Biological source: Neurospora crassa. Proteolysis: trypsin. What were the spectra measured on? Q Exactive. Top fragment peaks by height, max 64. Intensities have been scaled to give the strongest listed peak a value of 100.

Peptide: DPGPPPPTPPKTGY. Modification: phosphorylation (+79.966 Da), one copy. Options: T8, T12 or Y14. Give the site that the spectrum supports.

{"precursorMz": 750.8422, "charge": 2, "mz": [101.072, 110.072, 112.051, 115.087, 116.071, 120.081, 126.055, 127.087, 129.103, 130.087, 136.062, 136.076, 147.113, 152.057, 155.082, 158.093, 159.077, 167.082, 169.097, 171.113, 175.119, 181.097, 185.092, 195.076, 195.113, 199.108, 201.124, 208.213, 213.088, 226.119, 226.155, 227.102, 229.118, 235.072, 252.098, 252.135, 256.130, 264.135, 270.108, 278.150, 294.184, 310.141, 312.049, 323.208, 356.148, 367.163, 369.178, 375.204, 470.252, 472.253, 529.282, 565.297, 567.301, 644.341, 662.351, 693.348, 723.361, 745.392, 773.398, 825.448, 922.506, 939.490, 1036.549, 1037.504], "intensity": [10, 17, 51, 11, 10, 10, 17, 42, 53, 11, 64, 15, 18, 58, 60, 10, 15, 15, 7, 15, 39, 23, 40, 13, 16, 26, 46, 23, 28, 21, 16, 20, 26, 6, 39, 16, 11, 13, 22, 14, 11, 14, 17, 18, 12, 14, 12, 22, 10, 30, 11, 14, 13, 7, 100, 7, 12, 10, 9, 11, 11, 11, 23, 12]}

The ion evidence from y5 at 565.297 and y6 at 662.351 matches a modified T8 and not a modification on T12. y5 at 565.297 and y6 at 662.351 can be matched with the modification on T8, but not with it on Y14. The site is T8, that is, DPGPPPPT[Phospho]PPKTGY.

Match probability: 99%
Annotated peaks: 565.297 y5, 662.351 y6, 213.088 b2, 270.108 b3, 367.163 b4, 644.341 y6-H2O, 745.392 y7-H3PO4, 939.490 y9-H3PO4, 470.252 y9-H3PO4++, 1036.549 y10-H3PO4, 567.301 y11-H3PO4++, 195.076 b2-H2O, 252.098 b3-H2O, 185.092 a2, 252.135 PGP internal, 323.208 PPK internal, 136.076 Y immonium